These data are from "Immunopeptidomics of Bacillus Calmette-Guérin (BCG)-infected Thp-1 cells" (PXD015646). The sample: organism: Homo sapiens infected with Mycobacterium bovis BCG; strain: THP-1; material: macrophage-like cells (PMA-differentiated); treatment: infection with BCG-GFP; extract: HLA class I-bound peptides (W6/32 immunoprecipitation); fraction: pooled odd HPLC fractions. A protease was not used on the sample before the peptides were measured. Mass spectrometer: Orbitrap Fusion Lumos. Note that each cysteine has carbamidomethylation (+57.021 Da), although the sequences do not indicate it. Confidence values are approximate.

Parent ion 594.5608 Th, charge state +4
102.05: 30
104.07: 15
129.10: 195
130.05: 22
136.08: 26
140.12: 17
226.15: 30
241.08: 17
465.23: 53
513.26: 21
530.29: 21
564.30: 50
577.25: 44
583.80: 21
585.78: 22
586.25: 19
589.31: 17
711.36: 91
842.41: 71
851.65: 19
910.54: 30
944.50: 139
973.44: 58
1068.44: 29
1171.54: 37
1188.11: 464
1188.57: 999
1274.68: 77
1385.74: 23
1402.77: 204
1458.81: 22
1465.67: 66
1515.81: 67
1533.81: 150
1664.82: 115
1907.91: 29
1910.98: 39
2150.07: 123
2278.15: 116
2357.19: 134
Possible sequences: {"PKNKKDAKSNYKMMFVKSSGS": 0.99}
Mods: none
Chemical formula: C103H171N29O31S2
Monoisotopic mass: 2374.2137 Da
Precursor error: +0.2 ppm
Matched intensity: 51%
Protein: Small acidic protein (SMAP, O00193)
Residues whose order the peaks leave open: N3-K4, K5-D6, A7-K8, S9-Y11, K17-S21
Assigned peaks:
102.05: 30 [none]
104.07: 15 [none]
129.10: 195 [none]
130.05: 22 [none]
136.08: 26 [imm(Y)]
140.12: 17 [none]
226.15: 30 [b2]
241.08: 17 [none]
465.23: 53 [y5]
513.26: 21 [none]
530.29: 21 [none]
564.30: 50 [y6]
577.25: 44 [none]
583.80: 21 [none]
585.78: 22 [none]
586.25: 19 [none]
589.31: 17 [none]
711.36: 91 [y7]
842.41: 71 [y8]
851.65: 19 [none]
910.54: 30 [b8]
944.50: 139 [none]
973.44: 58 [y9]
1068.44: 29 [none]
1171.54: 37 [none]
1188.11: 464 [p++]
1188.57: 999 [none]
1274.68: 77 [b11]
1385.74: 23 [b12-NH3]
1402.77: 204 [b12]
1458.81: 22 [none]
1465.67: 66 [y13]
1515.81: 67 [b13-H2O]
1533.81: 150 [b13]
1664.82: 115 [y15]
1907.91: 29 [y17]
1910.98: 39 [b16]
2150.07: 123 [y19]
2278.15: 116 [y20]
2357.19: 134 [none]